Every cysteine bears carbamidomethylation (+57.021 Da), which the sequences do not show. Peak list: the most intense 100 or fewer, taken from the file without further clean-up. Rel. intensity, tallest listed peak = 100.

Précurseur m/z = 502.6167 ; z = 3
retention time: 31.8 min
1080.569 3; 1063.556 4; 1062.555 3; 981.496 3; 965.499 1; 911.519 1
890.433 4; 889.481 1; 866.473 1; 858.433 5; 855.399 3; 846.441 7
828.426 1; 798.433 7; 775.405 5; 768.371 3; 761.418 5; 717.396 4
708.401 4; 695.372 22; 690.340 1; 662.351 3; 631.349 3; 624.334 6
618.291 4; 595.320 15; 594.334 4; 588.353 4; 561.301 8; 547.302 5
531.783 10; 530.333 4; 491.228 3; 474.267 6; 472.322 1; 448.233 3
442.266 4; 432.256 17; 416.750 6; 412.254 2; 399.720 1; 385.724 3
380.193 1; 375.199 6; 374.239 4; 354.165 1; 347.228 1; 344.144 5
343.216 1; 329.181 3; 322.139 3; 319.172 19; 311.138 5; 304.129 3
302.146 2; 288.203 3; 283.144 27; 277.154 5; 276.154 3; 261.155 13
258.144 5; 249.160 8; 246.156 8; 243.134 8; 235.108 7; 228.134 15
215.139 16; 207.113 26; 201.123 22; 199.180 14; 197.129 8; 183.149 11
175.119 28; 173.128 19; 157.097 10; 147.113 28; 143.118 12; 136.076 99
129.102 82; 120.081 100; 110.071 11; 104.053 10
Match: IPSKVDSALYLGSR
Confidence: 98%
Calculated monoisotopic mass: 1504.8249 Da | Precursor error: +2.2 ppm | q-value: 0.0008 | Residues whose order the peaks leave open: I1-K4, S7-A8, G12-S13
Peak labels:
136.076: imm Y
175.119: y1
183.149: a2
258.144: int(LGS)
302.146: y3-NH3
319.172: y3
399.720: b8++
412.254: int(PSKV)
432.256: y4
531.783: y10-H2O++
594.334: b11++
595.320: y5
708.401: y6
798.433: b8
866.473: y8
911.519: b9
981.496: y9
1062.555: y10-H2O
1063.556: y10-H2O iso1
1080.569: y10

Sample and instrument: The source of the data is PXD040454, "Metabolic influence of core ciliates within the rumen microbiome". Material from Capra hircus was analysed. The protease here was trypsin. Mass spectrometer: Q Exactive HF.